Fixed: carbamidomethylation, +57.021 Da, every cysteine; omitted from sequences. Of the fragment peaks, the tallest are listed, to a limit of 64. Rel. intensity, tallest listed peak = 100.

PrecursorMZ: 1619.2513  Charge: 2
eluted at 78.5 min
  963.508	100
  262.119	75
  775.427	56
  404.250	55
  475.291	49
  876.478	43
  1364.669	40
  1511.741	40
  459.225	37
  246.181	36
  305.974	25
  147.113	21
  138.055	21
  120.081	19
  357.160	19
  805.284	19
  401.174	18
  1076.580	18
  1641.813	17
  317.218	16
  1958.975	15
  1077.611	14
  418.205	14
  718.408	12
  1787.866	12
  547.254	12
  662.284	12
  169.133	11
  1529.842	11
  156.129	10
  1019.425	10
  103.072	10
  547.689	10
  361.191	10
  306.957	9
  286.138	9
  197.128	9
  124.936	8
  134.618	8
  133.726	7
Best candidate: FNVGEDCPVFDGLFEFCQLSTGGSVASAVK 0.99
Mods: only the fixed ones
Elemental formula: C143H213N35O47S2
Error: +2.7 ppm
Cleavages seen: 18 of 29
Protein: Histone deacetylase 1 (HDAC1, Q13547)
Protein positions: 94-123
Residues the ladder does not order: F1-N2, C7-L13, F14-E15, C17-Q18, G23-V25
Labelled peaks: 147.113 [y1], 246.181 [y2], 317.218 [y3], 404.250 [y4], 475.291 [y5], 718.408 [y8], 775.427 [y9], 876.478 [y10], 963.508 [y11], 1076.580 [y12], 1364.669 [y14], 1511.741 [y15], 1787.866 [y17], 262.119 [b2], 361.191 [b3], 418.205 [b4], 547.254 [b5], 662.284 [b6], 401.174 [b4-NH3], 805.284 [b7-NH3], 169.133 [int(PV-CO)], 197.128 [int(PV)], 286.138 [int(VGE)], 357.160 [int(CPV)], 459.225 [int(PVFD)], 120.081 [imm(F)]

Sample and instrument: Sample organism: Homo sapiens. Sample conditions: run type: fraction series; material: kidney cortex biopsy, pooled; fraction: gel slice 12. Proteins were digested with trypsin. Instrument = Q Exactive HF.